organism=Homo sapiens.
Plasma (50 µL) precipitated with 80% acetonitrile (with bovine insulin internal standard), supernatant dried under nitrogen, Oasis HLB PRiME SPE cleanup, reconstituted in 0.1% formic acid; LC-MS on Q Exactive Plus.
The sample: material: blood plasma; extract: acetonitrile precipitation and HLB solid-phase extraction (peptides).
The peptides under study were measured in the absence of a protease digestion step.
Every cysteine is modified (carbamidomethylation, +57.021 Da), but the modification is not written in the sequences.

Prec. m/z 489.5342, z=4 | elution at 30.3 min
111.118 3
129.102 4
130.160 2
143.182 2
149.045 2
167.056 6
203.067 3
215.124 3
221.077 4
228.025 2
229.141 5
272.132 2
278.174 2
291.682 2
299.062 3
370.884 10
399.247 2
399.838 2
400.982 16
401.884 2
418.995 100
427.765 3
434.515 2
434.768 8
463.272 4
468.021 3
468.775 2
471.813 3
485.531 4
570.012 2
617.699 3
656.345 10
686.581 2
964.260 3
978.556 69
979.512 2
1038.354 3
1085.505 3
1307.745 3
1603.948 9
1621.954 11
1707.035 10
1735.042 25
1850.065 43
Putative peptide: RDRIDIANARAKKLIDS
How sure: 0.90
Lower-ranked matches: none in contention
PTMs: none
Monoisotopic mass: 1954.1072 Da
Bond coverage: 5 of 16
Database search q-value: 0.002
Measured neutral mass: 1954.108 Da
Peaks accounted for:
111.118 3 unassigned
129.102 4 unassigned
130.160 2 unassigned
143.182 2 unassigned
149.045 2 unassigned
167.056 6 unassigned
203.067 3 y2-H2O
215.124 3 unassigned
221.077 4 y2
228.025 2 unassigned
229.141 5 unassigned
272.132 2 b2
278.174 2 unassigned
291.682 2 unassigned
299.062 3 unassigned
370.884 10 unassigned
399.247 2 unassigned
399.838 2 unassigned
400.982 16 unassigned
401.884 2 unassigned
418.995 100 unassigned
427.765 3 unassigned
434.515 2 unassigned
434.768 8 unassigned
463.272 4 unassigned
468.021 3 unassigned
468.775 2 unassigned
471.813 3 unassigned
485.531 4 unassigned
570.012 2 unassigned
617.699 3 unassigned
656.345 10 b5
686.581 2 unassigned
964.260 3 unassigned
978.556 69 unassigned
979.512 2 unassigned
1038.354 3 unassigned
1085.505 3 unassigned
1307.745 3 unassigned
1603.948 9 b14-H2O
1621.954 11 b14
1707.035 10 a15
1735.042 25 b15
1850.065 43 b16